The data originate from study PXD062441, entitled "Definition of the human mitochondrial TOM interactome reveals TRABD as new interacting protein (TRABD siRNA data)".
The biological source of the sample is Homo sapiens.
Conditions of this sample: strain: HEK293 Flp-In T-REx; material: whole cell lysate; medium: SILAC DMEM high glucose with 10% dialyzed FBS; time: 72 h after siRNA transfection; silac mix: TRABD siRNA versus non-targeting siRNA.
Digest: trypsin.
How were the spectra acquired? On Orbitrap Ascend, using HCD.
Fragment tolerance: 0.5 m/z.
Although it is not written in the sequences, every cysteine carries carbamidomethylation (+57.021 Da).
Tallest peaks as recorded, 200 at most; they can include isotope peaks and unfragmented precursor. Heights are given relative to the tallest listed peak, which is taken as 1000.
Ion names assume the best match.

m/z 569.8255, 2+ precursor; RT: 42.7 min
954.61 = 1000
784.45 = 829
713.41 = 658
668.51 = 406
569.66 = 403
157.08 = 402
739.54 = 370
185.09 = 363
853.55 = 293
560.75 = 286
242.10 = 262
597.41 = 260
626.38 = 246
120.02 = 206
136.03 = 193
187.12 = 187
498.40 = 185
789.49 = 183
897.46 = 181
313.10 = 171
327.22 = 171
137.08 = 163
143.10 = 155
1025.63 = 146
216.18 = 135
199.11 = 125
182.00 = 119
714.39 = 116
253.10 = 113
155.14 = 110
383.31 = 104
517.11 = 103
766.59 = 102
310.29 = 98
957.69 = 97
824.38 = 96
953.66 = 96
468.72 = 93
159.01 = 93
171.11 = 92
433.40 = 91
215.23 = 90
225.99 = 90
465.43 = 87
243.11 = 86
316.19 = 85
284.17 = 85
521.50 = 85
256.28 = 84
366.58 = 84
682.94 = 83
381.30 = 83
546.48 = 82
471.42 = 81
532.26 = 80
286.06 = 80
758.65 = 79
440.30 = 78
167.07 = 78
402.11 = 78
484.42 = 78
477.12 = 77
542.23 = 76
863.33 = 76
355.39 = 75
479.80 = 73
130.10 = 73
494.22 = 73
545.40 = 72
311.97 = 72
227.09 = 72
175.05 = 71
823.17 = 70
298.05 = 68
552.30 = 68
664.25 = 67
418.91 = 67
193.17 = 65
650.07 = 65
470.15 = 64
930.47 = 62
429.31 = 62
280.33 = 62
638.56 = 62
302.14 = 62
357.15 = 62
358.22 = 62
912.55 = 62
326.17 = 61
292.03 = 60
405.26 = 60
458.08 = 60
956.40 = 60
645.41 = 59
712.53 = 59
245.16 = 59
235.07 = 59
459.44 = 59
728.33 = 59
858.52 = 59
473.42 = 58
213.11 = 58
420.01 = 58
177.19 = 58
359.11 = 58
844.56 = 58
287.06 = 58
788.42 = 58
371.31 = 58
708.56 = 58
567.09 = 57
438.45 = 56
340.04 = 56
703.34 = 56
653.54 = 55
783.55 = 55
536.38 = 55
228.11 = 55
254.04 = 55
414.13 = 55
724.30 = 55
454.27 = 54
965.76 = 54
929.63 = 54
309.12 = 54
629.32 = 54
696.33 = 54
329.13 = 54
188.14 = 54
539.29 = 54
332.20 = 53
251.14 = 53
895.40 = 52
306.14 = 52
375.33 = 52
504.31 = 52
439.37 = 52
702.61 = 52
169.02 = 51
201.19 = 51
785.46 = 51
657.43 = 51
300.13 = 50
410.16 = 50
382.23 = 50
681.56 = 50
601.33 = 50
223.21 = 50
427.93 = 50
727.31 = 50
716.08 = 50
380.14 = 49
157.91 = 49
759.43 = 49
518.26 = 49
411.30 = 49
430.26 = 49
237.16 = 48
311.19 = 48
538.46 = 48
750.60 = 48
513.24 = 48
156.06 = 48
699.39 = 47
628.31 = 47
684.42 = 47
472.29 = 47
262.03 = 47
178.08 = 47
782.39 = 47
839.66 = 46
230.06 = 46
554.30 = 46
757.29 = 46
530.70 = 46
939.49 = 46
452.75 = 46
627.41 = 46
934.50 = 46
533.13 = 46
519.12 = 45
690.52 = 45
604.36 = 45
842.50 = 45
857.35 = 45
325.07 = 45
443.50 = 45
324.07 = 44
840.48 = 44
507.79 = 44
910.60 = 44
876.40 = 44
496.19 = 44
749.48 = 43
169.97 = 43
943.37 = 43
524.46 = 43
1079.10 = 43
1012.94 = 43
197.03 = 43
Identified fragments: 256.28 y(2) +AR[Label:13C(6)15N(4)], 327.22 y(3) +A, 440.30 y(4) +L, 626.38 y(6) +GE, 713.41 y(7) +S, 784.45 y(8) +A, 897.46 y(9) +L, 954.61 y(10) +G, 242.10 b(3) +ALG, 513.24 b(6) +LAS, 699.39 b(8) +GE, 310.29 y(3)-NH3, 157.08 a(2), 185.09 y(1) or b(2), 560.75 p-H2O^2, 627.41 y(6)+i, 714.39 y(7)+i, 785.46 y(8)+i
Best hit: ALGLASGELAAR[Label:13C(6)15N(4)] (almost certain, 99%)
Calculated monoisotopic mass: 1137.6381 Da
Mass error: -1.5 ppm
Share of listed intensity explained: 27%
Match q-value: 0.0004
Organism: Homo sapiens
Precursor neutral mass: 1137.636 Da